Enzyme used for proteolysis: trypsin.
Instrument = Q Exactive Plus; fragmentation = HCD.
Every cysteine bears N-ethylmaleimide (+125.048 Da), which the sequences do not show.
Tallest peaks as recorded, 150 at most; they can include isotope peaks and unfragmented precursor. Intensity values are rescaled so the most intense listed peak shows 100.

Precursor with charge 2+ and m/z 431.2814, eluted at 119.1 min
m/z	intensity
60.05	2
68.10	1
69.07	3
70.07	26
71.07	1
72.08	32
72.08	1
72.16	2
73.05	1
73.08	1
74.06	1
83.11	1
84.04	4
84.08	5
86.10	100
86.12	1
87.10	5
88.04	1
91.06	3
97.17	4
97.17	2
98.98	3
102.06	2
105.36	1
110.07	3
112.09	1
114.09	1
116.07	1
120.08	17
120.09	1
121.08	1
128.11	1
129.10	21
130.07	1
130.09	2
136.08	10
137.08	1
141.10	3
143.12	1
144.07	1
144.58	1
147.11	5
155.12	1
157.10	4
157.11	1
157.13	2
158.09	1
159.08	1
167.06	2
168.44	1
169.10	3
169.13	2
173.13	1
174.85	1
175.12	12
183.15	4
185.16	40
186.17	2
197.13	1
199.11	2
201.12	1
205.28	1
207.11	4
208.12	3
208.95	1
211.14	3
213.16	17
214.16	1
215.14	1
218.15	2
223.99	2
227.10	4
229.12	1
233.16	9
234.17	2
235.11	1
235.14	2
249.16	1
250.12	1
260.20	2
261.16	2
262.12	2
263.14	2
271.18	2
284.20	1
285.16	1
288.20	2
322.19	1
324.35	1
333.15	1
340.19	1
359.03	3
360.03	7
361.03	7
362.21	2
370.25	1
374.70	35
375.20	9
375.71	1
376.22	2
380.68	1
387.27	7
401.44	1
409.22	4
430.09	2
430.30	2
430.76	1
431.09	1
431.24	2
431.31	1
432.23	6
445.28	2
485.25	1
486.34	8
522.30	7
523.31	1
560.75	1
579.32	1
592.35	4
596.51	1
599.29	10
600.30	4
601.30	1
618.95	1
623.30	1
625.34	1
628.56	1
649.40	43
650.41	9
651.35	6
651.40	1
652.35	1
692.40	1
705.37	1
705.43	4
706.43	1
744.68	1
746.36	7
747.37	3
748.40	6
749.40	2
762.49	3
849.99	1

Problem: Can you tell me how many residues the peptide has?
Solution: It contains 7 residues.

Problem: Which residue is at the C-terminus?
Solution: Arginine [R].

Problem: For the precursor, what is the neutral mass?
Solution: 860.548 Da, found by subtracting 1.00728 from the m/z and multiplying the difference by 2.

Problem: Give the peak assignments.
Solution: y1 +R 175.12, y2 +L 288.20, y3 +V 387.27, y4 +V 486.34, y5 +Y 649.40, y6 +I 762.49, b2 +VI 213.16, b3 +Y 376.22, y1-H2O 157.11, y1-NH3 158.09, y2-NH3 271.18, y3-NH3 370.25, a2 185.16, int. YV-CO 235.14, int. YV 263.14, int. YVV 362.21, immonium V 72.08, immonium L/I 86.10, immonium R-NH3 112.09, immonium Y 136.08, immonium L/I iso1 87.10, immonium Y iso1 137.08, a2 iso1 186.17, b2 iso1 214.16, y5 iso1 650.41

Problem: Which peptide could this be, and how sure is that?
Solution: VIYVVLR (very strong)

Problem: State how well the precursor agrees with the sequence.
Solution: Calc. m/z 431.2815, error -0.1 ppm.

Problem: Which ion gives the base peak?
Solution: The annotation at m/z 86.10 is immonium L/I, which stands for the immonium ion of leucine or isoleucine.